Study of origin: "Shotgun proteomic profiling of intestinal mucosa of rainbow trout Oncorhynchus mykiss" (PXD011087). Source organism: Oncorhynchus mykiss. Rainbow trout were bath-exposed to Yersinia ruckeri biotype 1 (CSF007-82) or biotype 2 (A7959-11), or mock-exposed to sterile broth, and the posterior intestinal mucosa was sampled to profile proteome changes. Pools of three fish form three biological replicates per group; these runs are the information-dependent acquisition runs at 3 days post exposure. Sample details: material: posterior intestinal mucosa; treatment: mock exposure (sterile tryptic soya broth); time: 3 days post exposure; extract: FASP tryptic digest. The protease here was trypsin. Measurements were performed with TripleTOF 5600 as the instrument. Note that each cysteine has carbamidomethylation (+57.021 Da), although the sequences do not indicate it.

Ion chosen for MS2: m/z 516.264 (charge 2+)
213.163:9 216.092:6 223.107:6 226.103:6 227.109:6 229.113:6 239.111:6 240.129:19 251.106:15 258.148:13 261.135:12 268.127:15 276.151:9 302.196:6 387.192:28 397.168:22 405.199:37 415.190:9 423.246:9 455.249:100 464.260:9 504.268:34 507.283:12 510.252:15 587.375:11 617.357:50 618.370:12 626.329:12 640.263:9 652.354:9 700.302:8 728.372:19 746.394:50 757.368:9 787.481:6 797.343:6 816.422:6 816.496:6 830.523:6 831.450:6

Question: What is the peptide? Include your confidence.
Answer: {"EGVELVEEK": "confident, 99%"}

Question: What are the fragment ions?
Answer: a3 (258.148) | b3-H2O (268.127) | y2 (276.151) | y3-H2O (387.192) | b4-H2O (397.168) | y3 (405.199) | b4 (415.190) | y4 (504.268) | b5-H2O (510.252) | y5 (617.357) | y6-H2O (728.372) | y6 (746.394)

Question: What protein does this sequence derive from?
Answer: 5'-3' exoribonuclease (A0A8C7UNE6), residues 124 to 132; number of other genes with the same peptide: 12.